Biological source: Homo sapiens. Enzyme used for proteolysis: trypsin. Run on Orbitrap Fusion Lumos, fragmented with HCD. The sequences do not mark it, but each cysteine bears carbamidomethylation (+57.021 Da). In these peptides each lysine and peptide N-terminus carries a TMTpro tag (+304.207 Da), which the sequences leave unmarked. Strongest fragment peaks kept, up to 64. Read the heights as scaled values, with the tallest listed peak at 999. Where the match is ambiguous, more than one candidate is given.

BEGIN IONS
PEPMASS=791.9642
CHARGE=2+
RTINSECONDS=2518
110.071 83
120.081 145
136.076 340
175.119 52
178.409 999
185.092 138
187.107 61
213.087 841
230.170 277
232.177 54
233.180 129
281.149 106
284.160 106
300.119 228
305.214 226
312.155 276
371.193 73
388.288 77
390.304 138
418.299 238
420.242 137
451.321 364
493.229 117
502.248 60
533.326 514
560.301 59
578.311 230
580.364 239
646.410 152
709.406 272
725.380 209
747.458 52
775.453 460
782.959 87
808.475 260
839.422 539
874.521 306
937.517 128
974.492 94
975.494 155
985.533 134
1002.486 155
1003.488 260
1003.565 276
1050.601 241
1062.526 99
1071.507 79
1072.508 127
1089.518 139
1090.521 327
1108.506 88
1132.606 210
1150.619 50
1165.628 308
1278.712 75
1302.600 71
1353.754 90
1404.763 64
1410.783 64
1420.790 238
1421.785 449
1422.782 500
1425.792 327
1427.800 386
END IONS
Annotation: whole tag at 305.214; a1 at 390.304; b1 at 418.299; y1 at 451.321; b2 at 533.326; y2 at 580.364; b3 at 646.410; y3 at 709.406; a4 at 747.458; b4 at 775.453; p-H2O(2+) at 782.959; y4 at 808.475; b5 at 874.521; y5 at 937.517; b6 at 1003.565; y6 at 1050.601; b7 at 1132.606; y7 at 1165.628
Candidate: IDLEVEEK (high, 99%)
Chemical formula: C58[13C]14H121N11[15N]4O23 | Mass error: +1.7 ppm | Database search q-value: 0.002 | Protein's organism: Homo sapiens | Cleavage: one end was not made by the enzyme | Stretches of unproven order: none